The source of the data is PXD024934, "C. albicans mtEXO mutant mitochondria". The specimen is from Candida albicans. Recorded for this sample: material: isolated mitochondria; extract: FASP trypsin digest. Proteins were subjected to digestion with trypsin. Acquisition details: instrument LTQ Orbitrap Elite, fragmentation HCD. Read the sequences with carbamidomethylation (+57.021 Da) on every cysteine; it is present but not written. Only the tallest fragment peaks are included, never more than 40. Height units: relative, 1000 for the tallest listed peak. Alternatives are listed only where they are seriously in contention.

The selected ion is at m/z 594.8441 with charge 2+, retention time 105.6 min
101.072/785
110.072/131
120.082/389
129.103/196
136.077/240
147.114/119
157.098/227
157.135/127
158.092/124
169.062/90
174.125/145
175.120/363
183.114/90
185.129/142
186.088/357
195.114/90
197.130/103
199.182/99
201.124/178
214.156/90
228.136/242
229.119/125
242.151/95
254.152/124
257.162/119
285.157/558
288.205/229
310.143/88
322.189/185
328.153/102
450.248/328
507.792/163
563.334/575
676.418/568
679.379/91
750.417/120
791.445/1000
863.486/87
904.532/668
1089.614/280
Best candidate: VGQLDIIQFR
Conf.: near certain, 99%
Modifications: none
Theoretical neutral mass: 1187.6663 Da
Error: +6.2 ppm
Bonds covered: 9 of 9
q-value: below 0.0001
Neutral mass: 1187.674 Da
Order not shown by the fragments: none
Labelled peaks:
101.072/785 [immonium Q]
110.072/131 [none]
120.082/389 [immonium F]
129.103/196 [a2]
136.077/240 [none]
147.114/119 [none]
157.098/227 [b2]
157.135/127 [none]
158.092/124 [y1-17]
169.062/90 [none]
174.125/145 [none]
175.120/363 [y1]
183.114/90 [none]
185.129/142 [none]
186.088/357 [GQ internal]
195.114/90 [none]
197.130/103 [none]
199.182/99 [none]
201.124/178 [LD-28 internal]
214.156/90 [QL-28 internal]
228.136/242 [none]
229.119/125 [LD internal]
242.151/95 [QL internal]
254.152/124 [none]
257.162/119 [a3]
285.157/558 [b3]
288.205/229 [none]
310.143/88 [none]
322.189/185 [y2]
328.153/102 [none]
450.248/328 [y3]
507.792/163 [y8-18^2]
563.334/575 [y4]
676.418/568 [y5]
679.379/91 [none]
750.417/120 [none]
791.445/1000 [y6]
863.486/87 [none]
904.532/668 [y7]
1089.614/280 [y9]